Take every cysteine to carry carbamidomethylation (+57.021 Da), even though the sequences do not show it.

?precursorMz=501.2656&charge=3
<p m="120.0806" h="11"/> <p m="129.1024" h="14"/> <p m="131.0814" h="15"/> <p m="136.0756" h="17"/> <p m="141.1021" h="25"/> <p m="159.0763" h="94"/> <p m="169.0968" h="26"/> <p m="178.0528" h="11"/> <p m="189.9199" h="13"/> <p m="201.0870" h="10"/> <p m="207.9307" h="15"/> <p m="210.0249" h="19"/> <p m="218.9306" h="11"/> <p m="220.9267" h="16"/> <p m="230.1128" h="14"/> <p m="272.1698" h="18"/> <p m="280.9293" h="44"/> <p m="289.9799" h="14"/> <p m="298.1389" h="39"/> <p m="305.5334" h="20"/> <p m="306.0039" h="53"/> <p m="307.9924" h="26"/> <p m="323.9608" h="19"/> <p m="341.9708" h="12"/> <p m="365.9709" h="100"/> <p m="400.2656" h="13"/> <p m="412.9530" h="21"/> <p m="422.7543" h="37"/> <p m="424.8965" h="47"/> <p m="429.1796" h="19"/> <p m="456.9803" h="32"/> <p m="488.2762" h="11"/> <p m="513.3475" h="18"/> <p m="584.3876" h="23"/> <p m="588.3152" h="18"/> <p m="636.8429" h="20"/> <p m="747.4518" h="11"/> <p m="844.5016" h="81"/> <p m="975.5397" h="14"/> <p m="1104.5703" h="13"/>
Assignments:
159.0763	b2
844.5016	y7
424.8965	y11^3
298.1389	internal PAE
422.7543	y7^2
169.0968	internal AP
141.1021	internal AP-CO
584.3876	y5
636.8429	y11^2
429.1796	internal PAEM
588.3152	y10^2
272.1698	y2
513.3475	y4
136.0756	immonium Y
131.0814	a2
975.5397	y8
230.1128	b3
1104.5703	y9
400.2656	y3
747.4518	y6
488.2762	y8^2
201.0870	internal AE
Top hit: TGAPAEMPYALKPR (prob. 0.99)
Modified residues: none
Elemental formula: C67H108N18O19S
Monoisotopic mass: 1500.7759 Da
Precursor mass error: -0.6 ppm
Share of listed intensity explained: 56%
Backbone bonds with an ion: 11 of 13
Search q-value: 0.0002

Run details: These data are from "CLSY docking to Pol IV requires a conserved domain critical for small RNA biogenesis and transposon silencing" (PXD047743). The sample comes from Arabidopsis thaliana. Recorded for this sample: material: flowers, immunoprecipitated. Cleaved with trypsin. Mass spectrometer used: Q Exactive.